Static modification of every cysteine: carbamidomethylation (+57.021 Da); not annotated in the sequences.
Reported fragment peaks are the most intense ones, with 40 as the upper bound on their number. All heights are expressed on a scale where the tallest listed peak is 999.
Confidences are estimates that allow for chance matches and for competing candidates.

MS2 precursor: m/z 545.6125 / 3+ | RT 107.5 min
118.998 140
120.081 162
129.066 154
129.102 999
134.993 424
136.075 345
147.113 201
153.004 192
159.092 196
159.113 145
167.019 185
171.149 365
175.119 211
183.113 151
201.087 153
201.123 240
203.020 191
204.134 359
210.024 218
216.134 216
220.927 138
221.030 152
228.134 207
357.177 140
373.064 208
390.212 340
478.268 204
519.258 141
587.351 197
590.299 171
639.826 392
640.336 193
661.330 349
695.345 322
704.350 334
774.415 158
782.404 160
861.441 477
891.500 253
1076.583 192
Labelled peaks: 147.11 (y1 +K); 204.13 (y2 +G); 390.21 (y3 +W); 519.26 (y4 +E); 590.30 (y5 +A); 661.33 (y6 +A); 774.42 (y7 +L); 861.44 (y8 +S); 1076.58 (y10 +SK); 639.83 (y12++ +AM); 704.35 (y13++ +E); 782.40 (y15++ +GV); 129.07 (b2 +AG); 228.13 (b3 +V); 357.18 (b4 +E); 129.10 (y1-H2O); 695.35 (y13-H2O++); 183.11 (SL-H2O internal); 201.09 (EA internal); 201.12 (SL internal); 216.13 (SK internal); 159.09 (W immonium)
Matches:
1. AGVEAMSKSLAAEWGK (confident)
Modifications: none | Monoisotopic mass: 1633.8134 Da | Precursor error: +1.4 ppm | Backbone bonds with an ion: 13 of 15 | Source protein: 2,4-dienoyl-CoA reductase [(3E)-enoyl-CoA-producing], mitochondrial (DECR1, Q16698) | Species: Homo sapiens | Residues whose order the peaks leave open: A5-M6, S7-K8

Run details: The study covers Homo sapiens and Mus musculus. Proteolysis was carried out with trypsin. Run on Q Exactive.